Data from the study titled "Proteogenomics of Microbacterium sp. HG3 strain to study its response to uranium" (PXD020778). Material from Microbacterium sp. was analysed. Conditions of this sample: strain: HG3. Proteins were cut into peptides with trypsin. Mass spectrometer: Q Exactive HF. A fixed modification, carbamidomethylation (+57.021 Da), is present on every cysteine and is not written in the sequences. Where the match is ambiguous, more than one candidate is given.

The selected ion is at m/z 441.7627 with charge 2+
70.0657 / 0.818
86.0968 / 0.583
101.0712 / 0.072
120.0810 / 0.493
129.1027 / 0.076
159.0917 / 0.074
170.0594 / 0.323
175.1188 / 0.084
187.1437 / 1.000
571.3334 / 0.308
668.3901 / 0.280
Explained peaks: 70.0657: immonium P | 86.0968: immonium L/I | 159.0917: immonium W | 175.1188: y1 | 187.1437: a2 | 571.3334: y4 | 668.3901: y5
Suggested sequence: TLPPWIR
How sure: 95%
Elemental formula: C43H67N11O9 | Theoretical neutral mass: 881.5123 Da | Precursor mass error: -1.7 ppm | Bond coverage: 3 of 6 | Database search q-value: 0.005 | Measured neutral mass: 881.511 Da